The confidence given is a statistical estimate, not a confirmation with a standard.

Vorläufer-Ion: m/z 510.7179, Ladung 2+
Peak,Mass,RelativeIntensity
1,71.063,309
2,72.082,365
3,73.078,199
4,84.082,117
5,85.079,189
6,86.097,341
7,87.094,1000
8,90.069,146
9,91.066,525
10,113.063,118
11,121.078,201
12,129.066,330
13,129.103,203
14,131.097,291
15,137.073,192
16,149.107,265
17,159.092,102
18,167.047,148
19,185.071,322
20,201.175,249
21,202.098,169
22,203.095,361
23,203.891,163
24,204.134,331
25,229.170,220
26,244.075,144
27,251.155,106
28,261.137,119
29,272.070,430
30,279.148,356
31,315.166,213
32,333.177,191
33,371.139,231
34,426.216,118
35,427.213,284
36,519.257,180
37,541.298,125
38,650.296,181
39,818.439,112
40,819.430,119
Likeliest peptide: [Gln->pyro-Glu]-QC[Carbamidomethyl]VMWEGK
Match probability: 99%
Monoisotopic mass: 1019.4205 Da
Share of listed intensity explained: 28%
Measured neutral mass: 1019.421 Da
Order not shown by the fragments: Q1-C2, G7-K8
Fragment annotation:
y2 204.134
y3 333.177
y4 519.257
y5 650.296
b2 272.070
b3 371.139
y1-H2O 129.103
y3-H2O 315.166
a2 244.075
immonium V 72.082
immonium K-NH3 84.082
immonium W 159.092

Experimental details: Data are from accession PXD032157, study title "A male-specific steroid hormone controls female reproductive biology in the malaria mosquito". This sample is of Anopheles gambiae str. PEST origin. Recorded for this sample: material: female atrium (lower reproductive tract); treatment: mated to unlabelled male; time: 24 hours post-mating; extract: pellet (insoluble fraction). Proteolysis was carried out with trypsin. Peptides were fragmented with HCD and the spectra were recorded on Q Exactive HF.